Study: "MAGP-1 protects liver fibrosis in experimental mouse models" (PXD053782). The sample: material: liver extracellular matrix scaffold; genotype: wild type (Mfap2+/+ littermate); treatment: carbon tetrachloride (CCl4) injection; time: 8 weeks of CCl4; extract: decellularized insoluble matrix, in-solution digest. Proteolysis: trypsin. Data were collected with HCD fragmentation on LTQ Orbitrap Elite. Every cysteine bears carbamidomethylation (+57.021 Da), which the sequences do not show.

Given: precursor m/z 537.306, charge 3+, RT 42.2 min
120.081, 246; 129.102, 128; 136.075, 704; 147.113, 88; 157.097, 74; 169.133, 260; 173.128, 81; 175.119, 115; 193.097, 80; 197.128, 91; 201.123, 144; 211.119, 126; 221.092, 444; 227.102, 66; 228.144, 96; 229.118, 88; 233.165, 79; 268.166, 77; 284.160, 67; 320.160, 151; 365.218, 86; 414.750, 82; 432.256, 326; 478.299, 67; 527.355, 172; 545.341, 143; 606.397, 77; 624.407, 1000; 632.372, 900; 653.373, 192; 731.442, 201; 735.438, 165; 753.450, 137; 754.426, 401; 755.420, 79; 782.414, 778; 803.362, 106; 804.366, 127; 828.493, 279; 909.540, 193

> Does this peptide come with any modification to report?
None.

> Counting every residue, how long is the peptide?
16 residues in total.

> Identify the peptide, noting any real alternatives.
ARPLTGGEPVSLGSLR - 0.99

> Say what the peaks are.
175.119: y1
211.119: b2-NH3
228.144: b2
284.160: internal-PVS
414.750: y8²⁺
432.256: y4
545.341: y5
632.372: y6
653.373: b7
731.442: y7
782.414: b8
828.493: y8

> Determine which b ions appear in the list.
b2, b7 and b8.

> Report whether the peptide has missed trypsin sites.
Count: 0.